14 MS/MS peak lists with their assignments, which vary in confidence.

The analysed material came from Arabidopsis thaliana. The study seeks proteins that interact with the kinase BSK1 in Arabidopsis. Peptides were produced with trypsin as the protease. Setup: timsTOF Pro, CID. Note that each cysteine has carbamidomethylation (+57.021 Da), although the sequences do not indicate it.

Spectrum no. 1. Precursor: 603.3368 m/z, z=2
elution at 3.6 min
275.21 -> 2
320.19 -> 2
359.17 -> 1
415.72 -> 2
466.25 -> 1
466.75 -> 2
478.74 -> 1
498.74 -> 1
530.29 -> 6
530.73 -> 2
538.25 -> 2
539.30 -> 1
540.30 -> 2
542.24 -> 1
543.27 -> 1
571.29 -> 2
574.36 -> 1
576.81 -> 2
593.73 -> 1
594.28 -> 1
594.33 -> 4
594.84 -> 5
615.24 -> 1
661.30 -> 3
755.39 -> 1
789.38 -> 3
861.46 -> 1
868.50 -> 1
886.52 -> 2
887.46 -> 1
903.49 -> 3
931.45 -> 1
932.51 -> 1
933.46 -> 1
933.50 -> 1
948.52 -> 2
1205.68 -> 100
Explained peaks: y2 +KK at 275.21, y8 at 886.52, b5 at 661.30, b6 +K at 789.38, b8 +AA at 931.45, b8^2 at 466.25, b9^2 +K at 530.29, y8-H2O at 868.50, parent-H2O^2 at 594.33, b8^2 isotope at 466.75, parent-H2O^2 isotope at 594.84
Peptide candidates:
1. YRPEDKAAKK, probability 0.65

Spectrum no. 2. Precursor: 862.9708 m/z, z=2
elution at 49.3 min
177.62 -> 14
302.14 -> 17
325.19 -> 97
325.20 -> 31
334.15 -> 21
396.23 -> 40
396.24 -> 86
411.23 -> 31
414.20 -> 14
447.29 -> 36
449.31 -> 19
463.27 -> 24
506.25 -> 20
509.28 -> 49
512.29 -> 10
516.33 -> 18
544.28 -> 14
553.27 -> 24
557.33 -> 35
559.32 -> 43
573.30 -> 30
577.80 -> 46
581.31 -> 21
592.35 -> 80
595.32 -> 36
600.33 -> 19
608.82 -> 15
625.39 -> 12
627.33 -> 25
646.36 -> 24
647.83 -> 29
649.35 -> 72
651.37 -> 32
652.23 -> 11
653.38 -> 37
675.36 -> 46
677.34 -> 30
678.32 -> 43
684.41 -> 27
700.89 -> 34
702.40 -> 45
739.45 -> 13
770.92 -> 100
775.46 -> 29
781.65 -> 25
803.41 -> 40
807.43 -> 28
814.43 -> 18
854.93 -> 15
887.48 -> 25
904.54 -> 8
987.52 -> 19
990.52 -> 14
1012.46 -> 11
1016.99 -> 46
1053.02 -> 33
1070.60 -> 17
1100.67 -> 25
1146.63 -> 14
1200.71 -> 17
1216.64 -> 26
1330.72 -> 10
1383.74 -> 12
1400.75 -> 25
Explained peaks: no assignments
Peptide candidates: none found

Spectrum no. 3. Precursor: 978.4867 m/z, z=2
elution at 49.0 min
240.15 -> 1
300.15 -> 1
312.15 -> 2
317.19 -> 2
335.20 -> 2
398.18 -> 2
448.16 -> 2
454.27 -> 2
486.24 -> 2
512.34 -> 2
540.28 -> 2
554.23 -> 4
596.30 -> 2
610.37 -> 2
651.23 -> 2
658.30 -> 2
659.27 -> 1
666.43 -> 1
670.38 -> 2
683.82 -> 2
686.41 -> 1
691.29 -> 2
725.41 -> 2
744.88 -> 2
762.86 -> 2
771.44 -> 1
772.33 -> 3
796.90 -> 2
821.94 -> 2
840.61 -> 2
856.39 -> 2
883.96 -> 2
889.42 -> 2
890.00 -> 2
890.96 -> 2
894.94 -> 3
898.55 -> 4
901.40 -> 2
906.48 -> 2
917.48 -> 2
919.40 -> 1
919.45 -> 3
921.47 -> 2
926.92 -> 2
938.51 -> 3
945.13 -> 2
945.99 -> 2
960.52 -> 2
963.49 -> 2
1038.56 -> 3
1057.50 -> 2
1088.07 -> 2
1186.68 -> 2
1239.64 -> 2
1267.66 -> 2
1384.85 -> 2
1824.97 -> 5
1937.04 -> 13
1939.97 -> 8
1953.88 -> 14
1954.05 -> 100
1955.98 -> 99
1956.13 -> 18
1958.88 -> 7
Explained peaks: y8 at 938.51, b7 at 772.33, b8 +F at 919.40, y3-H2O at 317.19, y8-NH3 at 921.47, b8-H2O at 901.40
Peptide candidates:
1. DIGEEDLFVVNDKFTSK, probability 0.55

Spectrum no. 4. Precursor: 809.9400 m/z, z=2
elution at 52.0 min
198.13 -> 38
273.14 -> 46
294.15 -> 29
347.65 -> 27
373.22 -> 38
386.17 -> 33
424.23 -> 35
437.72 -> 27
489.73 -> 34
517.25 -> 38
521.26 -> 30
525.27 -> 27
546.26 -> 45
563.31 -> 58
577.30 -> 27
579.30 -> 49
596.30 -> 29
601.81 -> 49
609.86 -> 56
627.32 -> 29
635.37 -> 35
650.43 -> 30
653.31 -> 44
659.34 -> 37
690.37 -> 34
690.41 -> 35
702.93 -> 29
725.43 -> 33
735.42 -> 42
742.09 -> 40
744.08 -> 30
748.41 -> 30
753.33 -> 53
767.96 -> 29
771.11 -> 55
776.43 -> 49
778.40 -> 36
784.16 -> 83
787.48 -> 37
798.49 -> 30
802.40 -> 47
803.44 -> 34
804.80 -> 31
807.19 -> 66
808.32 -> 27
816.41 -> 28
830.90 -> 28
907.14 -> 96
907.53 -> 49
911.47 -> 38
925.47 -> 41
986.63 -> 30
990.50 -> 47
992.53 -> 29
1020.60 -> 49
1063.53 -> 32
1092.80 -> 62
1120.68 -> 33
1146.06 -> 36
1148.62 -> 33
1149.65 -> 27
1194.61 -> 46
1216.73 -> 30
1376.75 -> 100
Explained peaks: y8 at 1020.60, y10 +PV at 1216.73, y11 +C at 1376.75, y5-NH3 at 690.37, y6-NH3 at 803.44
Peptide candidates:
1. ELCPVLSIQQLYR, probability 0.30

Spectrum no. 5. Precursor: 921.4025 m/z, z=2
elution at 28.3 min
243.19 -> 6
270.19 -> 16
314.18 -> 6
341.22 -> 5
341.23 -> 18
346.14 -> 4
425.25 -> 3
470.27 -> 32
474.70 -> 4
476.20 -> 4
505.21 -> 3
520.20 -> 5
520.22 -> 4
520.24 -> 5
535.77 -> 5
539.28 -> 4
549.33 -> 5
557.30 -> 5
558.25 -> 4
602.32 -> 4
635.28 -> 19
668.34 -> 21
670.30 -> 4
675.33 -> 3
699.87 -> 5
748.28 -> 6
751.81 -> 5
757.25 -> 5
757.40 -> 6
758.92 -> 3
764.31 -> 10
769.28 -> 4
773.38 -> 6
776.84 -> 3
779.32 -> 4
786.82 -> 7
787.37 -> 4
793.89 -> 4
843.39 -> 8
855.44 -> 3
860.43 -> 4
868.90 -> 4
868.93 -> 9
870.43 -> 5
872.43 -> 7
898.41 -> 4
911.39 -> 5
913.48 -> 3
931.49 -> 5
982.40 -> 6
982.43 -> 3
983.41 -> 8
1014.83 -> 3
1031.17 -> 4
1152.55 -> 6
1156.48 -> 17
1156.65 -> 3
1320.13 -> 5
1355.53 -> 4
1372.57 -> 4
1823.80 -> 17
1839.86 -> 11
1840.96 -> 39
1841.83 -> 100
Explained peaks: no assignments
Peptide candidates: unassigned

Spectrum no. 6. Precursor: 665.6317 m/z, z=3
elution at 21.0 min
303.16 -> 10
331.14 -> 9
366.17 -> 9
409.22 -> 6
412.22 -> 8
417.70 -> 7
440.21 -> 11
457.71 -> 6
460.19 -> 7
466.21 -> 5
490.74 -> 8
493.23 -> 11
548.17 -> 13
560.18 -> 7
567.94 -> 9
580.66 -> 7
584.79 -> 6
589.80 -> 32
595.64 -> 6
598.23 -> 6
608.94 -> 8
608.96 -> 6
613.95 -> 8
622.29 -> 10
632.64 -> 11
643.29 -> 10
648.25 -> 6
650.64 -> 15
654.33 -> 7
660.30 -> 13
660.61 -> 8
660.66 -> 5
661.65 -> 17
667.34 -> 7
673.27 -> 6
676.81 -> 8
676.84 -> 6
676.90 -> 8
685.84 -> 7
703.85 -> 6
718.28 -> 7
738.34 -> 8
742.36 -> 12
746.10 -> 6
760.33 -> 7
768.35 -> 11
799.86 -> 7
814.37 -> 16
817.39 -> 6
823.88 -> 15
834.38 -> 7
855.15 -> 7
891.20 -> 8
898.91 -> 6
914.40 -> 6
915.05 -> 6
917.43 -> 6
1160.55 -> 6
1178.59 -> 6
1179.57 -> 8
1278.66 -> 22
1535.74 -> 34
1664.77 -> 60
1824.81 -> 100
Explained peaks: no assignments
Peptide candidates: not identified

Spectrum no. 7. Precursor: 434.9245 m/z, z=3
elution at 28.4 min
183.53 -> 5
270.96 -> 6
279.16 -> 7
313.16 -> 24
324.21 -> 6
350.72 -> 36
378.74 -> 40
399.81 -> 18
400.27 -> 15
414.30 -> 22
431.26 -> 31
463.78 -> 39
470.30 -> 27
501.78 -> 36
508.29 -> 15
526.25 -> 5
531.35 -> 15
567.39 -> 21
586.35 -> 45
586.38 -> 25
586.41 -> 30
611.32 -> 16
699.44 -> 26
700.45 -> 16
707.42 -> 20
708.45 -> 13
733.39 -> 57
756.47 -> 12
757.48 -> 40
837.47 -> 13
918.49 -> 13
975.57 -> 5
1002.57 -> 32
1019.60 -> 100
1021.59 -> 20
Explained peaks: no assignments
Peptide candidates: no reliable match

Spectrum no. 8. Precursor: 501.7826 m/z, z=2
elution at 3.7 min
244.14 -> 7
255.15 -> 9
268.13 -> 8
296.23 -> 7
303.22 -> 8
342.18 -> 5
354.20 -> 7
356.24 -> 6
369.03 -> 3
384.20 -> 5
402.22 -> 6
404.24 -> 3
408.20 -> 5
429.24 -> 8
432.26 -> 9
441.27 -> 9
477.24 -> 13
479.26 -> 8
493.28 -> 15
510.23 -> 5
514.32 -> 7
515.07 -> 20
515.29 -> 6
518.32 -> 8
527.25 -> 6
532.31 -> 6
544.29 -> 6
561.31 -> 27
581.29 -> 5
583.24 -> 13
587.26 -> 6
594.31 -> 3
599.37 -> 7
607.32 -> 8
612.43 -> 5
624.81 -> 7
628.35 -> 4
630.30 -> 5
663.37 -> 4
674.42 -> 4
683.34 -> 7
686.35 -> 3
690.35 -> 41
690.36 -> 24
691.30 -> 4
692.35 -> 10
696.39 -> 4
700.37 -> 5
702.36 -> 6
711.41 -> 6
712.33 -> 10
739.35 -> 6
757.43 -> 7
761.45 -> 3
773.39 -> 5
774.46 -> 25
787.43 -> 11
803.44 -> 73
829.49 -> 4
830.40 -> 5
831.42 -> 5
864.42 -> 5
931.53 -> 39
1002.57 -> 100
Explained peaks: y2 +KR at 303.22, y3 +E at 432.26, y4 +E at 561.31, y5 +E at 690.35, y6 +I at 803.44, y6^2 at 402.22, y7 +K at 931.53, b6-NH3 at 683.34, parent at 1002.57
Peptide candidates:
1. AKIEEEKR, probability 0.90
Mods: none; Calculated mass: 1001.5506 Da; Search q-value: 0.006

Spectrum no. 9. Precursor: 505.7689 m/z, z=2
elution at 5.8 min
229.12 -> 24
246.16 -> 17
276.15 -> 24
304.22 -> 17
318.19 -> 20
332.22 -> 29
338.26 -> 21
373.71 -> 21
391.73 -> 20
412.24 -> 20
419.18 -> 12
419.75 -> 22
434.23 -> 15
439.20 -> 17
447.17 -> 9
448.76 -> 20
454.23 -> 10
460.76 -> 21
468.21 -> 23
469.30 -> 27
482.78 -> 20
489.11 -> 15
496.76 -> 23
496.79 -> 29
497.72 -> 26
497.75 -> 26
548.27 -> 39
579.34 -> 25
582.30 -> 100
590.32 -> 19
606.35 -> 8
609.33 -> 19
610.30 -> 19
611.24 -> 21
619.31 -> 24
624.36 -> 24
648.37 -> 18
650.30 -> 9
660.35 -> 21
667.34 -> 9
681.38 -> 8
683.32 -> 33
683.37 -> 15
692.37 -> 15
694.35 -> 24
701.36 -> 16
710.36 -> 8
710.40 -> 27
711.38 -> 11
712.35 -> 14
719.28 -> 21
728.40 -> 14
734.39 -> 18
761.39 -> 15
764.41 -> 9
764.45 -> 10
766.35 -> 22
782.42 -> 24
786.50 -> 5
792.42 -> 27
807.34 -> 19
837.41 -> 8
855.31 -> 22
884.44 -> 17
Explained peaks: no assignments
Peptide candidates: unassigned

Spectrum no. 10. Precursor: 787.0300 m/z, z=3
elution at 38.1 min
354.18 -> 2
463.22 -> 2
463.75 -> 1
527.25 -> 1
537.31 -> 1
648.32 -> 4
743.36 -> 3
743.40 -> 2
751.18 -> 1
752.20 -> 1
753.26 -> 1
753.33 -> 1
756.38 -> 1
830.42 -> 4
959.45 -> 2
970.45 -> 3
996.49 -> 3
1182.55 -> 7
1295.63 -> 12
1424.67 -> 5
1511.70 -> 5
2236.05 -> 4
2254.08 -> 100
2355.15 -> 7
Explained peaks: y10 at 1182.55, y11 +I at 1295.63, y11^2 at 648.32
Peptide candidates:
1. MDIWM[Oxidation]TNRIDSETAMSWKK, probability 0.30
2. M[Oxidation]DIWMTNRIDSETAMSWKK, probability 0.20
Too few site-determining ions to place the modification firmly.

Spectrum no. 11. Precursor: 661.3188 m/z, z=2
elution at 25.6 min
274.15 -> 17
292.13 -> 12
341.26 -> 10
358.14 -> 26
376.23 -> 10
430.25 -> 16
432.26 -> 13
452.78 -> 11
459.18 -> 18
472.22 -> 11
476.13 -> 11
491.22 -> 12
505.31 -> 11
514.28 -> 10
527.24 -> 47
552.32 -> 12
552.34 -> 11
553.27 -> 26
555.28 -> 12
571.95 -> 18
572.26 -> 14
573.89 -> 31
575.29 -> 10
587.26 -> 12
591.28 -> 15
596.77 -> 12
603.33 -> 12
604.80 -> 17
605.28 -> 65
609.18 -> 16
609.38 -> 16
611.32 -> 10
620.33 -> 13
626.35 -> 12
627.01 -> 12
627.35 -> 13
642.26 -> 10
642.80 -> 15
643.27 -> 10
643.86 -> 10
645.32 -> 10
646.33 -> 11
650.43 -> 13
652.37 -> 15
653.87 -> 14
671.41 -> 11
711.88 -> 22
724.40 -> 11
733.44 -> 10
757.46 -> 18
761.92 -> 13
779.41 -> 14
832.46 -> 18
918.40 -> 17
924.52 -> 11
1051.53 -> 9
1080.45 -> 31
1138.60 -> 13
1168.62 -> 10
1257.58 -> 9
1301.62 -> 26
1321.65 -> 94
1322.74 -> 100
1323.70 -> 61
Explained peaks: y4 at 527.24, y5 +D at 642.26, y8 +YFQ at 1080.45, b4 at 552.32
Peptide candidates:
1. IKYFQDYCGK, probability 0.55

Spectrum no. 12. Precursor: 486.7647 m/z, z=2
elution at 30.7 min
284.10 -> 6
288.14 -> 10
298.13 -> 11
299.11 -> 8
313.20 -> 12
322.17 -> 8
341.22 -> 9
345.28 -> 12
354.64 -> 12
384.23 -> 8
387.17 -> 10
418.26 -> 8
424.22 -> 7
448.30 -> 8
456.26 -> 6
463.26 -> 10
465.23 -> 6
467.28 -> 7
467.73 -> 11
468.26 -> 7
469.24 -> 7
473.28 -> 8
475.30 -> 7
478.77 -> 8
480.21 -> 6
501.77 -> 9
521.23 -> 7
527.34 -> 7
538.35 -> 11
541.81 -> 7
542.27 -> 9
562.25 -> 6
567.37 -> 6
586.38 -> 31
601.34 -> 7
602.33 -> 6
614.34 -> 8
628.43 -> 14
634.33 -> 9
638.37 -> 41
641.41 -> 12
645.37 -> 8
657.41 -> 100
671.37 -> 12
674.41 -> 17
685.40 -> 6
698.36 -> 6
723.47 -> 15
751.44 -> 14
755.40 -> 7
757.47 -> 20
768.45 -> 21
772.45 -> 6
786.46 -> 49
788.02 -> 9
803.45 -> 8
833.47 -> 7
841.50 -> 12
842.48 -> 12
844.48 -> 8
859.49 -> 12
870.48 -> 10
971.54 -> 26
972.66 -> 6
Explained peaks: y4 at 473.28, y5 +I at 586.38, y6 +A at 657.41, y7 +E at 786.46, b3 +WEA at 387.17, y4-NH3 at 456.26, y7-H2O at 768.45, a2 at 288.14
Peptide candidates:
1. WEAIQAVR, probability 0.75

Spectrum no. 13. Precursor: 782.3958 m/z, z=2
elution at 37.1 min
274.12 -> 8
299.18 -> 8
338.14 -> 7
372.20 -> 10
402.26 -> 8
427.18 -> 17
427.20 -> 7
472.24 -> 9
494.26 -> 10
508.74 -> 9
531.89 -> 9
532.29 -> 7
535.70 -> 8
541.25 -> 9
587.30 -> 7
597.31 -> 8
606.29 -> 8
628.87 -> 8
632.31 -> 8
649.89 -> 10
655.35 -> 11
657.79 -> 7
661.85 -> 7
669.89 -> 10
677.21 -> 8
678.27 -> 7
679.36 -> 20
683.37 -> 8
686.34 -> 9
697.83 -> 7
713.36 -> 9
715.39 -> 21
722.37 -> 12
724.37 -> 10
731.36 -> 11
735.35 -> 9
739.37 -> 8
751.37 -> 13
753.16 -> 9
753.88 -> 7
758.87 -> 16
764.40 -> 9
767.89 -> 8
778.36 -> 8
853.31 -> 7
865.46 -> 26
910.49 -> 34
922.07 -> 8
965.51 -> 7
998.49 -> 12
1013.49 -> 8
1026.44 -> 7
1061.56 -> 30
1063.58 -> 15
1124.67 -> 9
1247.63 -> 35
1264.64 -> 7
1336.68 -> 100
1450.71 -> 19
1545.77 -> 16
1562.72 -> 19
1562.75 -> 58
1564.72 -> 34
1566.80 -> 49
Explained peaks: no assignments
Peptide candidates: none found

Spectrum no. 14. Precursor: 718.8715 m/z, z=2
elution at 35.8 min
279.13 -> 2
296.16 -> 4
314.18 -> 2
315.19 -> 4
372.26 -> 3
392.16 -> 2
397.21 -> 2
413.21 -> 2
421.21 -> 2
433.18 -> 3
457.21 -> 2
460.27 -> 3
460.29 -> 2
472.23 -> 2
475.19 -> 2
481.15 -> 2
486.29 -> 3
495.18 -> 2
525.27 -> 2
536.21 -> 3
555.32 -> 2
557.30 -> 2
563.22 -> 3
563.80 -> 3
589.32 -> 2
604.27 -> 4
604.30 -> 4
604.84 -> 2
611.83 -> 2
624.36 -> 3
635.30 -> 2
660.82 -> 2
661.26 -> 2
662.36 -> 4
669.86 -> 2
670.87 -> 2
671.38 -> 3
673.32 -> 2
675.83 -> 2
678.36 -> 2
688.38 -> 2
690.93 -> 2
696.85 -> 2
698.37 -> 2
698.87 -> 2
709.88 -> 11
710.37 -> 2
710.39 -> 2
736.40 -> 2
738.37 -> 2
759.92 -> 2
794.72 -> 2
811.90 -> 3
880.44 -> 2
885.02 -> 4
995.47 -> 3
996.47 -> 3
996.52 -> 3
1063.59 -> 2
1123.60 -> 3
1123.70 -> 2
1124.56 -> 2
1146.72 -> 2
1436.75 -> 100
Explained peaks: y4 at 460.27, y5 +E at 589.32, y6 +F at 736.40, y7^2 +G at 397.21, y8 +S at 880.44, y9 +D at 995.47, y11^2 +VK at 611.83, b5 at 557.30, b3-H2O at 296.16, parent-NH3^2 at 710.37, y9 isotope at 996.47
Peptide candidates:
1. [Acetyl]-ATVKDSGFEALEK, probability 0.70